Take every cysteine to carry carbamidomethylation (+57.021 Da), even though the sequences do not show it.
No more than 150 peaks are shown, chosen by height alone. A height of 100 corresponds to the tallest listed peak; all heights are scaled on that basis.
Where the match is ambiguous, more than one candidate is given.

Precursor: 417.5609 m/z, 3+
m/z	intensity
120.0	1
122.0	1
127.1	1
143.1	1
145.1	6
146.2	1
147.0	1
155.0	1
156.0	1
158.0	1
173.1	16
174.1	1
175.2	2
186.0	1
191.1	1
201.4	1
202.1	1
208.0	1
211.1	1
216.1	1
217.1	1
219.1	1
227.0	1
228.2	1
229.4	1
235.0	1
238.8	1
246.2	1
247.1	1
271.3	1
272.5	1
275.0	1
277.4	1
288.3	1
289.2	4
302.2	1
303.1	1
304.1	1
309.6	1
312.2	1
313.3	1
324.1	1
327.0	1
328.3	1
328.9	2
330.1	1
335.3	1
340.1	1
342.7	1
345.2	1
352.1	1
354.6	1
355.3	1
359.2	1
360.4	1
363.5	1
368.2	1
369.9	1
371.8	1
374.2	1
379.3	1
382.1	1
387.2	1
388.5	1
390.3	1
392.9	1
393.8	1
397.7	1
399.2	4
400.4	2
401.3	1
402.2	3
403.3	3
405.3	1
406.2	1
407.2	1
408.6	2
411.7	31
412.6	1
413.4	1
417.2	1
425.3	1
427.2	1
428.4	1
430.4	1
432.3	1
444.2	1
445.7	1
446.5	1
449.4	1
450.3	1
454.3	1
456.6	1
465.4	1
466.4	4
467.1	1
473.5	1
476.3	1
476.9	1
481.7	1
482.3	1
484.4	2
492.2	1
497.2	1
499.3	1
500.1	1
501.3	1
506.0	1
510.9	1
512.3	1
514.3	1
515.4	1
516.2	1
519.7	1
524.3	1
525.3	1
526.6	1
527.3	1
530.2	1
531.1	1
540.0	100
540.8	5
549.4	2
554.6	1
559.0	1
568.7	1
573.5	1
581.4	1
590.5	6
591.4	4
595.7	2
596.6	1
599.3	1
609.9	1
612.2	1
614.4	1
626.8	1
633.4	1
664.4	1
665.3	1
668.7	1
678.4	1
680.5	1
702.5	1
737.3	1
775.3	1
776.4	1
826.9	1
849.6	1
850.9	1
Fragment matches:
y2 289.2
y3 402.2
y4 549.4
y7++ 466.4
y8++ 540.0
y9++ 590.5
b2 173.1
p-H2O+++ 411.7
Plausible peptides:
1. ATFRPEFLNR, 0.99
Mods: none
Chemical formula: C57H87N17O15
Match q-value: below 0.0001
Precursor neutral mass: 1249.661 Da
Order not fixed by the main ion series: R4-E6, N9-R10

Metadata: Source species: Cutibacterium granulosum DSM 20700. Enzyme: trypsin. Note that the data were acquired on Orbitrap Fusion Lumos with CID fragmentation. Fragment m/z values are accurate only to about 0.5.